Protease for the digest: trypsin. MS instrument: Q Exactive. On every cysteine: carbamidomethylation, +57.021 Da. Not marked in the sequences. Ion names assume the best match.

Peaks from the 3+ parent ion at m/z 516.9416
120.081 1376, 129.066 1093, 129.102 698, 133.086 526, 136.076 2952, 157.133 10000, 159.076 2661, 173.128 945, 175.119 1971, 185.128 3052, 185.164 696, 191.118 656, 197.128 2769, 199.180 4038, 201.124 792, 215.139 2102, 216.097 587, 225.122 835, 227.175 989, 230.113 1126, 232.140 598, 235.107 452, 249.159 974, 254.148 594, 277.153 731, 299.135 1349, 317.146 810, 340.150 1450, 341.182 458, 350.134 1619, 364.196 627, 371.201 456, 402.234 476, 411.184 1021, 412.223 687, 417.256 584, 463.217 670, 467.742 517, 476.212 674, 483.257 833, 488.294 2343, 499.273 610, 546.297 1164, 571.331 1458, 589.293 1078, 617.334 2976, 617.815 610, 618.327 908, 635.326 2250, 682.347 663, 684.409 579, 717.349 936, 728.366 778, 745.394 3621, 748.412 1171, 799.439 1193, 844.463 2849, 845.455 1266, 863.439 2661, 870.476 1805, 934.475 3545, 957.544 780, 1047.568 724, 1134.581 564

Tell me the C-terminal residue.
R (arginine).

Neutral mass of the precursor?
1547.803 Da [(m/z − 1.00728) × 3].

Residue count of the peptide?
12 residues in total.

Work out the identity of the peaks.
y1+: 175.119
y3+: 546.297
y4+: 617.334
y5+: 745.394
y6+: 844.463
y7+: 957.544
y5-NH3+: 728.366
y5-H2O++: 364.196
b2-H2O+: 225.122
b3-H2O+: 340.150
b4-H2O+: 411.184
a2+: 215.139
internal DAY: 350.134
internal IDAY: 463.217
imm(Y): 136.076

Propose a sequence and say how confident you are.
- EIDAYIVQAK[GG]ER (confidence 90%)

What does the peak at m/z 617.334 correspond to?
The peak at m/z 617.334 is y4+: the last 4 residues (AKER), charge 1+.